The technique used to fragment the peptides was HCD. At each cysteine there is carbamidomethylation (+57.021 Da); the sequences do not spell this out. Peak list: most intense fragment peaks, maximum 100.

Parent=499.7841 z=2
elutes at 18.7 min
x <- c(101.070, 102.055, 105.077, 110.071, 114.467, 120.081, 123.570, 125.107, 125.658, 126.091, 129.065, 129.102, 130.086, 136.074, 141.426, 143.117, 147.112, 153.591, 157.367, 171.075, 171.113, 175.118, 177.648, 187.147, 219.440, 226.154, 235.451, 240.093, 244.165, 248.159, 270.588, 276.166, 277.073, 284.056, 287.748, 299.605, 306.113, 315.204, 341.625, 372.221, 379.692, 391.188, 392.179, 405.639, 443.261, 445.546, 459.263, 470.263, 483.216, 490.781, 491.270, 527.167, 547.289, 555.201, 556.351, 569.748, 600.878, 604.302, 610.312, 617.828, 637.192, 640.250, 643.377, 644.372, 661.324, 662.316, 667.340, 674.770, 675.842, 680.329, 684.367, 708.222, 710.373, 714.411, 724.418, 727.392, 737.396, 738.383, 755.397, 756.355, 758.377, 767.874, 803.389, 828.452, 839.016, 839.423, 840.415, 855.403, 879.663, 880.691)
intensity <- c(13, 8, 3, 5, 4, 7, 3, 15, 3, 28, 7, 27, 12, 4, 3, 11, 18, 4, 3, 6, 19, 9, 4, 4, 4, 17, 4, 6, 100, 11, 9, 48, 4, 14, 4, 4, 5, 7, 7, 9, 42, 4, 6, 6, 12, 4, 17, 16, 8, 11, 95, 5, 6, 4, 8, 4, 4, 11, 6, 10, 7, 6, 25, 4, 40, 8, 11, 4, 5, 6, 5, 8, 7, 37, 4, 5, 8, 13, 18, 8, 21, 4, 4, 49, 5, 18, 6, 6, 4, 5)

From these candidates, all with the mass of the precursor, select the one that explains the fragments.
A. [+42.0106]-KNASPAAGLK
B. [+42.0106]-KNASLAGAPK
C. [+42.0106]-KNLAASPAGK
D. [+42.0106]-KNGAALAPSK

B ([+42.0106]-KNASLAGAPK). Counting the matched b and y ions gives 6 for A, 12 for B, 6 for C and 4 for D.

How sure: 99%
Fragment matches: 147.112 (y1), 244.165 (y2), 315.204 (y3), 372.221 (y4), 443.261 (y5), 556.351 (y6), 643.377 (y7), 714.411 (y8), 828.452 (y9), 171.113 (b1), 684.367 (b7), 755.397 (b8), 129.102 (y1-H2O), 130.086 (y1-NH3), 226.154 (y2-H2O), 610.312 (b6-NH3), 667.340 (b7-NH3), 737.396 (b8-H2O), 738.383 (b8-NH3), 143.117 (a1), 490.781 (p-H2O++), 491.270 (p-NH3++), 101.070 (AG-CO internal), 129.065 (AG internal)